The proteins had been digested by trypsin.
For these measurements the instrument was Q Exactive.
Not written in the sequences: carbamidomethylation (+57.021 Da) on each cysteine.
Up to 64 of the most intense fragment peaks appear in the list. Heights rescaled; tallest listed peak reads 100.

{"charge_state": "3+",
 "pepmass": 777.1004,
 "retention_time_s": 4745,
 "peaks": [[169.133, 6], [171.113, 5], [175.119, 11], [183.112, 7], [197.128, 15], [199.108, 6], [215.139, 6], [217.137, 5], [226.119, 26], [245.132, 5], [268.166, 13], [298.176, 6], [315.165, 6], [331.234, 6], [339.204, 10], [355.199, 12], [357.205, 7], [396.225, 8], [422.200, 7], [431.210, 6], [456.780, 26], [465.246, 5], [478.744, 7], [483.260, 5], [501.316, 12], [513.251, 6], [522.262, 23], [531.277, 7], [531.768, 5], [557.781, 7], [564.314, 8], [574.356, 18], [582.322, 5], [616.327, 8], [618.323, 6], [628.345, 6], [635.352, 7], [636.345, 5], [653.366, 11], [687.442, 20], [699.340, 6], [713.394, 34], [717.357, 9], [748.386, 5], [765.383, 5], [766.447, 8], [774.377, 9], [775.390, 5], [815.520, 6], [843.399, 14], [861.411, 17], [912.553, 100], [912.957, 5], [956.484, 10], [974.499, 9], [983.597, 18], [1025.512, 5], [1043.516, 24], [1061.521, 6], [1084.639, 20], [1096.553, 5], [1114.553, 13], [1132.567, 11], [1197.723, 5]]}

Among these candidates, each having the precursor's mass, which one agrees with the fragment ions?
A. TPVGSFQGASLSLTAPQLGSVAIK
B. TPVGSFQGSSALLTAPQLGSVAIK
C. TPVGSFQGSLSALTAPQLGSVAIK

C
Compare the matched b and y ions: 14 for A, 15 for B and 17 for C.

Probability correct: 0.99
Marked peaks:
  331.23 y3
  574.36 y6
  687.44 y7
  912.55 y9
  456.78 y9++
  983.60 y10
  1084.64 y11
  1197.72 y12
  199.11 b2
  298.18 b3
  355.20 b4
  717.36 b7
  774.38 b8
  861.41 b9
  974.50 b10
  1061.52 b11
  1132.57 b12
  699.34 b7-H2O
  843.40 b9-H2O
  956.48 b10-H2O
  1043.52 b11-H2O
  1114.55 b12-H2O
  171.11 a2
  169.13 internal PV-CO
  197.13 internal PV
  215.14 internal LT
  226.12 internal PQ
  315.17 internal GSVA
  339.20 internal PQL
  396.23 internal PQLG
  483.26 internal PQLGS
  582.32 internal PQLGSV